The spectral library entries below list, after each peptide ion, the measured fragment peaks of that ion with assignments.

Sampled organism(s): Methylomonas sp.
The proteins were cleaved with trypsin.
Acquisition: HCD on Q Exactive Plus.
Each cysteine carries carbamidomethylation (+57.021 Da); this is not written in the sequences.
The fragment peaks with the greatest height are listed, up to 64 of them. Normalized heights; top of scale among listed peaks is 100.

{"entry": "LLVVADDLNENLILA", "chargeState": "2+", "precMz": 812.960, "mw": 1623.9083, "msms": [[227.18, 100, "b2"], [203.14, 61, "y2"], [199.18, 58, "a2"], [326.24, 43, "b3"], [120.08, 20], [1082.57, 18, "b10"], [1309.69, 17, "b12"], [726.40, 16, "b7"], [244.09, 16, "int. NE"], [885.39, 15], [110.07, 15], [1196.63, 14], [836.39, 13], [1083.53, 13], [102.06, 12, "Imm-E"], [136.08, 11], [212.10, 11], [133.09, 10], [769.96, 10], [984.46, 10], [129.10, 10], [358.13, 10, "int. NEN"], [425.31, 10, "b4"], [935.45, 10], [171.15, 9, "int. VV-CO"], [143.12, 9, "int. VA-CO"], [839.48, 9, "b8"], [155.07, 9], [226.08, 9, "int. NE-H2O"], [273.12, 9], [658.27, 8], [936.47, 8], [200.14, 8, "int. LN-CO"], [228.13, 8, "int. LN"], [397.28, 8], [740.41, 7], [1197.62, 7], [769.46, 7], [471.22, 7, "int. LNEN"], [868.37, 7], [175.12, 7], [584.30, 7], [341.22, 7, "int. NLI"], [357.18, 6, "int. LNE"], [1179.58, 6], [197.13, 6], [953.53, 6, "b9"], [770.95, 6], [383.27, 6, "int. LVVA"], [199.14, 6, "int. VV"], [1310.67, 6], [201.12, 6], [587.24, 6], [101.07, 6], [147.11, 6], [213.16, 6, "int. LV"], [772.31, 6], [312.23, 6, "int. LVV"], [1126.49, 5], [158.09, 5], [127.05, 5], [171.11, 5, "int. VA"], [284.20, 5], [757.33, 5]]}
Confidence: 0.99